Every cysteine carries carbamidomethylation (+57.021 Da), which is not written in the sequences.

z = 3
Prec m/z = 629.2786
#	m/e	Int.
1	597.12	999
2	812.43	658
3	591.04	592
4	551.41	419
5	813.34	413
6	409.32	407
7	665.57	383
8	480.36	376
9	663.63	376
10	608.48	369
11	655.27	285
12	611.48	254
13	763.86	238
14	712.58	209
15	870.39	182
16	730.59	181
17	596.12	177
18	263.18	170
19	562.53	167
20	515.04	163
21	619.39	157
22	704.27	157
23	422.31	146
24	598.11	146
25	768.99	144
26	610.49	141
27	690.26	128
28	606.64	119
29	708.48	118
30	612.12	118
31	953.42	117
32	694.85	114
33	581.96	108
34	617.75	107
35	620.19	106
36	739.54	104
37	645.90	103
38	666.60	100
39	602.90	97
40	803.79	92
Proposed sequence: FDSINSS[+79.9663]KDFGGAAFSR
Estimated confidence: uncertain
Could also be: FDSINS[+79.9663]SKDFGGAAFSR [uncertain]
These differ only in where the modification sits.
Precursor neutral mass: 1884.814 Da
Assigned peaks under the best match: [(812.43, "y15^2+ or y8"), (591.04, "b11-98^2+"), (551.41, "y5"), (409.32, "y3"), (665.57, "y7"), (480.36, "y4"), (663.63, "y13-98^2+"), (608.48, "y6"), (655.27, "y12^2+ or b13-98^2+"), (611.48, "b10^2+"), (763.86, "b15-98^2+ or y15-98^2+"), (712.58, "y13^2+"), (730.59, "b14-18^2+"), (263.18, "b2"), (562.53, "b10-98^2+"), (619.39, "b12-98^2+"), (768.99, "y14^2+"), (606.64, "y12-98^2+"), (612.12, "y11^2+"), (694.85, "b13-18^2+"), (739.54, "b14^2+"), (666.60, "y7 M+1")]

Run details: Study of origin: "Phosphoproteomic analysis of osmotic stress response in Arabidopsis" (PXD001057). The sample was prepared from Arabidopsis thaliana. The sample: strain: Columbia-0; genotype: wild type; time: 10 d growth, 5 min treatment; medium: modified Murashige and Skoog liquid medium with 1% sucrose; extract: soluble fraction, phosphopeptides enriched by TiO2; fraction: SCX fraction 8. Run on LTQ Orbitrap. Expect fragment mass errors of up to 0.5 m/z.